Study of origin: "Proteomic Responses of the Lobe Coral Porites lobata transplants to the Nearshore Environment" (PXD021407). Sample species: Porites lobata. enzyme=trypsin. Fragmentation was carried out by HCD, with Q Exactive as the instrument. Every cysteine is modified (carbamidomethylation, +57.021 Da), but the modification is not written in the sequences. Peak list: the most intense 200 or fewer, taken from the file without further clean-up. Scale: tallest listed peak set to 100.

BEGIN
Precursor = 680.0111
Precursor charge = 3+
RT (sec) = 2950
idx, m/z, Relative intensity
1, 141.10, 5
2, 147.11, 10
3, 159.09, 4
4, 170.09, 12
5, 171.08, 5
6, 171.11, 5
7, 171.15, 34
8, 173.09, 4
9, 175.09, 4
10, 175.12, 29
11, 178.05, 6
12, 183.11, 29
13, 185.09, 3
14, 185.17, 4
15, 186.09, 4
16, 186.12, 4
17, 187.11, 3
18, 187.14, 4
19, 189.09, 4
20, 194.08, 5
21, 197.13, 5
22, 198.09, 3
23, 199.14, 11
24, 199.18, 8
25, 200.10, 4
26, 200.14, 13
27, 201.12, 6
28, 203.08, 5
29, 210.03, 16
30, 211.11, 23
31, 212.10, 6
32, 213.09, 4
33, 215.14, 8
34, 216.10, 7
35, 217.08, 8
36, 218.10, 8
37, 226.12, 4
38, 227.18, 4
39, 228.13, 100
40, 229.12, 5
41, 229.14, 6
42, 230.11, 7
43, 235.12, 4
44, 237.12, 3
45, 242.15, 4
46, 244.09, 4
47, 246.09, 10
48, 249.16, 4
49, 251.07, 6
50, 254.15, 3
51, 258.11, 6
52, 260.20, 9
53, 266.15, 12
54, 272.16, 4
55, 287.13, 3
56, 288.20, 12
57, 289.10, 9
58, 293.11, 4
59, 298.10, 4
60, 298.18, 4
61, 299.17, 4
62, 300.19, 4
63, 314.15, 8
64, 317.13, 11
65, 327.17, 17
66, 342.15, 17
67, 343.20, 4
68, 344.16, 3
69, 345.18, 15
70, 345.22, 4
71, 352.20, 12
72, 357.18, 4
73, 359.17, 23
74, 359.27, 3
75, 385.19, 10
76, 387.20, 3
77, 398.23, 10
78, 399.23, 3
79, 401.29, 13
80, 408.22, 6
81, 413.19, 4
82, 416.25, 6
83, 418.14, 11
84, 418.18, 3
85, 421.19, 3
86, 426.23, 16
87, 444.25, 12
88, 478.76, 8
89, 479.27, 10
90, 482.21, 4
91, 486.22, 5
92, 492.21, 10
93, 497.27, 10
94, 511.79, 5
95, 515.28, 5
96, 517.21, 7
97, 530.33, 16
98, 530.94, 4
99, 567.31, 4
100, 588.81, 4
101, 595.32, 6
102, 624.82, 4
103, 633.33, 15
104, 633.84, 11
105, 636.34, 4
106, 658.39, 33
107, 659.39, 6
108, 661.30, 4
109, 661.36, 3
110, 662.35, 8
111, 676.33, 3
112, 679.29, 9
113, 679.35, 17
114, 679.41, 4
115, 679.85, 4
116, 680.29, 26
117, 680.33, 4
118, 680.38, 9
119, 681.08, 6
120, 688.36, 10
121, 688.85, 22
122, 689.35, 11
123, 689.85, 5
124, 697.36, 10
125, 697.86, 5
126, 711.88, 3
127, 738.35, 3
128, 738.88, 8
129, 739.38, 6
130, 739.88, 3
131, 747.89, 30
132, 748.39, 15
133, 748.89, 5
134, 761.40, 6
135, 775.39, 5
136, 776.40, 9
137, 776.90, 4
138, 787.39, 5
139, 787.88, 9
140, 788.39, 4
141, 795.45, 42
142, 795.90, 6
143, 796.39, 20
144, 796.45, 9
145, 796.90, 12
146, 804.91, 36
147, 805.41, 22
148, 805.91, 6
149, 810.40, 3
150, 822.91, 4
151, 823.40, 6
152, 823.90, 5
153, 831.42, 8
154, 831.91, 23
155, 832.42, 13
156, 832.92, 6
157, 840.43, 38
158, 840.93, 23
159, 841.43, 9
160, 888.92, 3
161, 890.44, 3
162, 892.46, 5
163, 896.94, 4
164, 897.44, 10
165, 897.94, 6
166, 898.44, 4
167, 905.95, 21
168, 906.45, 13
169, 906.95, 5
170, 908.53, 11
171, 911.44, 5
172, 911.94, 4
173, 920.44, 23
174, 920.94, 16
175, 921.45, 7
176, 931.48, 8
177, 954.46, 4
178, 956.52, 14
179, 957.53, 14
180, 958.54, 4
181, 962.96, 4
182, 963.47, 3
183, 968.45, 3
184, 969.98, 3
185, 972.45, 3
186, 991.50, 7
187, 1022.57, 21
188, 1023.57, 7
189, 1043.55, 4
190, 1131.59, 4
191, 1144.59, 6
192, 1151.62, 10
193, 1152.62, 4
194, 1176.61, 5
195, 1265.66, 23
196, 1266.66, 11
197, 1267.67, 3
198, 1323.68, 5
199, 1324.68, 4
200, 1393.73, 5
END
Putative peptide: VVCQEVFGKTETGEDVIK
Conf.: very strong, 99%
Runners-up: none in contention
Modifications: only the fixed ones | Monoisotopic mass: 2037.0089 Da | Intensity explained: 18% | Bonds covered: 13 of 17 | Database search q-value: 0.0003 | Species: Porites lobata | Precursor neutral mass: 2037.011 Da | Stretches of unproven order: G8-K9, T12-D15
Fragment matches:
147.11	y1
171.15	a2
199.14	b2
260.20	y2
359.17	b3
359.27	y3
588.81	y11++
662.35	y12++
711.88	y13++
761.40	y7
776.40	y14++
776.90	y14++ isotope
831.42	y15-H2O++
831.91	y15-NH3++
832.42	y15-NH3++ isotope
832.92	y15-NH3++ 2nd isotope
840.43	y15++
840.93	y15++ isotope
841.43	y15++ 2nd isotope
890.44	y8
911.44	y16-H2O++
911.94	y16-H2O++ isotope
920.44	y16++
920.94	y16++ isotope
921.45	y16++ 2nd isotope
969.98	y17++
991.50	y9
1176.61	y11
1323.68	y12
1324.68	y12 isotope